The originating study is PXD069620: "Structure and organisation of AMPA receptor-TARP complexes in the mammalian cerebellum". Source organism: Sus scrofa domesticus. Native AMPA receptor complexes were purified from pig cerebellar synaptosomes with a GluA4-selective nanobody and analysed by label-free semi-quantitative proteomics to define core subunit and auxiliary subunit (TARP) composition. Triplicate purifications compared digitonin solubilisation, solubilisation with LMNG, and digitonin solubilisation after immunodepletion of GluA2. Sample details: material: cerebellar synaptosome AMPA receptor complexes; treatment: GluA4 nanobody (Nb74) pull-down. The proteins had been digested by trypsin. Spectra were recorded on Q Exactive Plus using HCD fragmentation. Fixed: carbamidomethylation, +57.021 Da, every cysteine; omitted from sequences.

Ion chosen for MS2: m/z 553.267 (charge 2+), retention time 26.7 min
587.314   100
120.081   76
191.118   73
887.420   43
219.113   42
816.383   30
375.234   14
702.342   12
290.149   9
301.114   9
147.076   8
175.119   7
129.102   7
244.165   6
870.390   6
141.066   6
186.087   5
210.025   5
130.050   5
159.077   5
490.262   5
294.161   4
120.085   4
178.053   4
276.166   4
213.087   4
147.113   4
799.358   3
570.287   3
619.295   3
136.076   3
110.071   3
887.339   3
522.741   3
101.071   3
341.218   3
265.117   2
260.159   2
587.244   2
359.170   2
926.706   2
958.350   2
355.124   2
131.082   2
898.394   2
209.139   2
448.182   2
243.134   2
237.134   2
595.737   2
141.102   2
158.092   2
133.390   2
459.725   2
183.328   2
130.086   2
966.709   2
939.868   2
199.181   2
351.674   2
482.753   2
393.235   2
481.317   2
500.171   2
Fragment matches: {"120.081": "immonium F", "158.092": "y_1-NH3", "175.119": "y_1", "186.087": "internal-AN", "191.118": "a_2", "213.087": "internal-DP", "219.113": "b_2", "276.166": "y_2", "290.149": "b_3", "294.161": "y_5++", "301.114": "internal-AND", "351.674": "y_6++", "375.234": "y_3", "448.182": "internal-FAND", "490.262": "y_4", "570.287": "y_5-NH3", "587.314": "y_5", "702.342": "y_6", "799.358": "y_7-NH3", "816.383": "y_7", "870.390": "y_8-NH3", "887.420": "y_8"}
Peptide call: AFANDPDVTR (almost certain, 99%)
PTMs: none
Formula: C47H72N14O17
Matched intensity: 79%
Bonds covered: 8 of 9
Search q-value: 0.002